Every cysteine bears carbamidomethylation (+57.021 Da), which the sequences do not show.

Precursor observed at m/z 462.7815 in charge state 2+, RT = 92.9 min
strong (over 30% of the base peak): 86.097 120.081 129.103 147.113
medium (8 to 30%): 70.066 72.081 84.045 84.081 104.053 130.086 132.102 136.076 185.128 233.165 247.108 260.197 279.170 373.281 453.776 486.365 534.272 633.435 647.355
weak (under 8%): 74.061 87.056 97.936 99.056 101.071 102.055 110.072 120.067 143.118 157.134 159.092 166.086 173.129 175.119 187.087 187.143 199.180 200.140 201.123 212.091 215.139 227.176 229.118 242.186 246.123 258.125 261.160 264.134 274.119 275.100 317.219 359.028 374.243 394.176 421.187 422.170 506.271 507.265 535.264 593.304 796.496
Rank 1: QYFILLK [almost certain]
Molecular formula: C47H73N9O10 | Monoisotopic mass: 923.5480 Da | Precursor error: +0.4 ppm | Bond coverage: 6 of 6 | Protein match: Uncharacterized protein (NEMVEDRAFT_v1g78945, A7RES5) | Species: Nematostella vectensis | Observed mass: 923.548 Da | Order not shown by the fragments: none
Peak assignments:
mz,ion
86.097,immonium L/I
120.081,immonium F
147.113,y1
129.103,y1-H2O
453.776,parent-H2O++
260.197,y2
130.086,y1-NH3
373.281,y3
84.081,immonium K-NH3
136.076,immonium Y
633.435,y5
534.272,b4-H2O
486.365,y4
84.045,immonium Q-NH3
647.355,b5-H2O
233.165,int(FI-CO)
264.134,a2
261.160,int(FI)
199.180,int(IL-CO)
227.176,int(IL)
101.071,a1
422.170,b3-NH3
274.119,b2-H2O
374.243,int(FIL)
421.187,b3-H2O
317.219,y5++
242.186,y2-H2O
275.100,b2-NH3
796.496,y6

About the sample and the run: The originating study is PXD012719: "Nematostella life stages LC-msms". The sample material stems from Nematostella vectensis. Proteins were proteolysed with trypsin. Note that the data were acquired on Q Exactive with HCD fragmentation.